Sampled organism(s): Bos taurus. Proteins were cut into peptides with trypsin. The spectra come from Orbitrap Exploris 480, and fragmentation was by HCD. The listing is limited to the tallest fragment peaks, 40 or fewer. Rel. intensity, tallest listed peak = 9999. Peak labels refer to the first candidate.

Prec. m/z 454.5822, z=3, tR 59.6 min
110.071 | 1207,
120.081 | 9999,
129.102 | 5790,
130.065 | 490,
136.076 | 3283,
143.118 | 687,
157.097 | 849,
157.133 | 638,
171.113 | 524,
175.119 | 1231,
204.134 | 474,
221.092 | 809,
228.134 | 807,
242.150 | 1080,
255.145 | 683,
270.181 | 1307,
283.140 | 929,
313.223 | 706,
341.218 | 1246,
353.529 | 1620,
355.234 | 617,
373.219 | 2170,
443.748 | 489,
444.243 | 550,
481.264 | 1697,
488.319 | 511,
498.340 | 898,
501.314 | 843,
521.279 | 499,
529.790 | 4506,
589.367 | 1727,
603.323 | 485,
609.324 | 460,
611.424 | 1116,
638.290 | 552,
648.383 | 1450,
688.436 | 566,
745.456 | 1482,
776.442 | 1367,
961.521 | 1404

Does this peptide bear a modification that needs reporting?
No, none to report.

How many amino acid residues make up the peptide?
Peptide length = 12 residues.

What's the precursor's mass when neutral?
The value is 1360.725 Da, the product of (m/z − 1.00728) and 3.

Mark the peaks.
  120.081 immonium F
  129.102 a2
  157.097 b2
  175.119 y1
  283.140 internal PGQ
  353.529 y9+++
  373.219 y3
  443.748 y7-H2O++
  444.243 y7-NH3++
  481.264 y8++
  501.314 y4
  521.279 y9-NH3++
  529.790 y9++
  603.323 y10++
  648.383 y5
  776.442 y6
  961.521 y8

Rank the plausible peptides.
GVFPGQQFKPTR [0.99]